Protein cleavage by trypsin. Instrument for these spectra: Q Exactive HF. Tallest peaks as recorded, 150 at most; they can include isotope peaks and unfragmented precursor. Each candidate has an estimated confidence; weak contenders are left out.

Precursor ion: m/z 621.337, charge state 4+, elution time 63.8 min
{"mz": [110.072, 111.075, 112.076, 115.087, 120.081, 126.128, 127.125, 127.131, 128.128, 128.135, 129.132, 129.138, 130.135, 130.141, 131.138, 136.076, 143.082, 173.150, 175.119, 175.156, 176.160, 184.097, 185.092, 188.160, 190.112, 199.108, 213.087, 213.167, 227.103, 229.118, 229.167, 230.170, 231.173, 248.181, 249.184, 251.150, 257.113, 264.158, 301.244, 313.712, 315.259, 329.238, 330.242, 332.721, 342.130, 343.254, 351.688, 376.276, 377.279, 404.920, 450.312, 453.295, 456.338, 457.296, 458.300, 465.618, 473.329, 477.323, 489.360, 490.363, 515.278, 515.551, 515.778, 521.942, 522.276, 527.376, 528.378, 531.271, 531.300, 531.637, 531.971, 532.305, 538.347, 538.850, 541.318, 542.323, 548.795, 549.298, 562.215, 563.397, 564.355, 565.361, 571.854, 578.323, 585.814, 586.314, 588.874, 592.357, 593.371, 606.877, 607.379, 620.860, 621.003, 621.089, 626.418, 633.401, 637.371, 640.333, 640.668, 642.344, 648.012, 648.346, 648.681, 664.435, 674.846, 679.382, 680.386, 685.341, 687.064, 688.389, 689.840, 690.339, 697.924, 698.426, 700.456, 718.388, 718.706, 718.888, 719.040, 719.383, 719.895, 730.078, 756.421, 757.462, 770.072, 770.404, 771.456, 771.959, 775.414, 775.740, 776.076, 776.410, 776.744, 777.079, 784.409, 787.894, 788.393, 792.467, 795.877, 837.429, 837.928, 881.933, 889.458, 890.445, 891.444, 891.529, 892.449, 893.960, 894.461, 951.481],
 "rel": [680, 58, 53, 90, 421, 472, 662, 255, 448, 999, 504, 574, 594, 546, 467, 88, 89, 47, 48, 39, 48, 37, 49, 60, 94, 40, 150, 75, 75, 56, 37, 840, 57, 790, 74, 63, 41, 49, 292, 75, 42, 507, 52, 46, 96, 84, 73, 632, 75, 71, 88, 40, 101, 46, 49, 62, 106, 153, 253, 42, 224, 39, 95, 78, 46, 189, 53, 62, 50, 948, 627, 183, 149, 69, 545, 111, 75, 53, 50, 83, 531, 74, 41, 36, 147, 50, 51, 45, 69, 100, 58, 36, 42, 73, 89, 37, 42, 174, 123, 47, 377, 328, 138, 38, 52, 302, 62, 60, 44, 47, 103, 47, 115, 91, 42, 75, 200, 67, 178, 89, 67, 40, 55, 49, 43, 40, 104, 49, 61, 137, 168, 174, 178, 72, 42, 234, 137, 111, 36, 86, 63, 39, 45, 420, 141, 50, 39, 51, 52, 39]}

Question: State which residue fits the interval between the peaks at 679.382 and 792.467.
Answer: The residue matching the gap of 113.085 is leucine or isoleucine (L/I), residue mass 113.084.

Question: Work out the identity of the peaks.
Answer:
  376.276 y1
  477.323 y2
  564.355 y3
  679.382 y4
  792.467 y5
  891.529 y6
  637.371 y9++
  531.637 y11+++
  648.012 y14+++
  718.706 y16+++
  329.238 b1
  541.318 b3
  688.389 b4
  775.414 b5
  890.445 b6
  531.271 b11+++
  640.333 b14+++
  674.846 b9-NH3++
  787.894 b11-NH3++
  837.429 b12-NH3++
  951.481 b14-NH3++
  301.244 a1
  185.092 internal PD-CO
  199.108 internal PE-CO
  213.087 internal PD
  227.103 internal PE
  229.118 internal EV
  562.215 internal PDFSD
  120.081 imm. F
  136.076 imm. Y
  230.170 whole tag
  126.128 reporter ion
  127.125 reporter ion
  127.131 reporter ion
  128.128 reporter ion
  128.135 reporter ion
  129.132 reporter ion
  129.138 reporter ion
  130.135 reporter ion
  130.141 reporter ion
  131.138 reporter ion
  231.173 whole tag M+1
  330.242 b1 M+1
  377.279 y1 M+1
  531.971 y11+++ M+1
  532.305 y11+++ M+2
  542.323 b3 M+1
  565.361 y3 M+1
  640.668 b14+++ M+1
  648.346 y14+++ M+1
  648.681 y14+++ M+2
  680.386 y4 M+1
  719.040 y16+++ M+1
  719.383 y16+++ M+2
  788.393 b11-NH3++ M+1
  837.928 b12-NH3++ M+1
  891.444 b6 M+1
  892.449 b6 M+2

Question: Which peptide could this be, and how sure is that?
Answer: [TMT6plex]-VPDFSDYRRPEVLDSTK[TMT6plex], probability 99%

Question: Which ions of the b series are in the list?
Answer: b1, b3, b4, b5, b6, b11 and b14.